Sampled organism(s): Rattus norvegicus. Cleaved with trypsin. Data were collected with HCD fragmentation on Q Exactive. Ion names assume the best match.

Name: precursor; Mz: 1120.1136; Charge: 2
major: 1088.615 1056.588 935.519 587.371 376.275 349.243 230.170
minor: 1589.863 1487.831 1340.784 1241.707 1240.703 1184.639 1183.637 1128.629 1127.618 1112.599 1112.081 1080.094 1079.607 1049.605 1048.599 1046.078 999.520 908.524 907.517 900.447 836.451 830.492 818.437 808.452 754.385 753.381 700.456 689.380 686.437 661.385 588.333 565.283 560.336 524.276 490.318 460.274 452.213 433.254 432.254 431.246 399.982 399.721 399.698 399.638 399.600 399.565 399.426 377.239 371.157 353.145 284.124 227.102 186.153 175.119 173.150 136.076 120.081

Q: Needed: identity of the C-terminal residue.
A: Residue: lysine (K).

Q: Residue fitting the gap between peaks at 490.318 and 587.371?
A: The gap is 97.053, which matches proline (P), residue mass 97.053.

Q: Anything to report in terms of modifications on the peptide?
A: Yes. Present: a TMT 6/10/11-plex tag on the N-terminus, oxidation on M2 and a TMT 6/10/11-plex tag on K16.

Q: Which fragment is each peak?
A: 376.275 = y1+, 490.318 = y2+, 587.371 = y3+, 686.437 = y4+, 830.492 = y6+, 1056.588 = y8+, 1127.618 = y9+, 1240.703 = y10+, 377.239 = b1+, 524.276 = b2+, 753.381 = b4+, 900.447 = b5+, 999.520 = b6+, 1112.599 = b7+, 1183.637 = b8+, 661.385 = y11-H2O++, 460.274 = b2-CH4SO+, 588.333 = b3-CH4SO+, 689.380 = b4-CH4SO+, 836.451 = b5-CH4SO+, 935.519 = b6-CH4SO+, 1048.599 = b7-CH4SO+, 349.243 = a1+, 227.102 = internal PE, 284.124 = internal PEG, 371.157 = internal PEGS, 120.081 = immonium F, 230.170 = cleaved tag, 1049.605 = b7-CH4SO+ 13C, 1184.639 = b8+ 13C, 1241.707 = y10+ 13C

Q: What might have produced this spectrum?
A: [TMT6plex]-FM[Oxidation]QTFVLAPEGSVPNK[TMT6plex]
Match confidence: 0.99

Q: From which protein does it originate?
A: G3BP stress granule assembly factor 2 (G3bp2, A0ABK0L449), residues 125 to 140.

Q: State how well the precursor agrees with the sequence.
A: The calculated m/z equals 1120.1135; accordingly, the error equals +0.1 ppm.

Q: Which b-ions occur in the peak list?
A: b1, b2, b4, b5, b6, b7 and b8.

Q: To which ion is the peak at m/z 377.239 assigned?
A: The peak at m/z 377.239 is assigned to b1+, which represents the first residue (F), charge 1+.